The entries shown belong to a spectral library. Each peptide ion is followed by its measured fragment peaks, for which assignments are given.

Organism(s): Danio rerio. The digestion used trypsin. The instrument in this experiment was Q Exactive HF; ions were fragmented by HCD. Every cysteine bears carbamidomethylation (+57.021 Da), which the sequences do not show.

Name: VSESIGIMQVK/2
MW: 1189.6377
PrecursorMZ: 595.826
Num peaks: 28
147.114 173 y(1)
159.114 106 a(2)
187.108 134 b(2)
215.921 139
215.946 999
215.978 427
216.001 173
216.024 114
216.048 103
217.309 147
217.328 196
217.346 257
233.167 135
233.527 105
246.624 107
253.093 127
303.968 208
304.010 221
355.070 202
357.069 417
358.078 180
437.695 90
512.011 104
675.390 494 y(6)
788.464 114 y(7)
875.502 186 y(8)
932.444 168
1004.551 119 y(9)
Reliability: high, 99%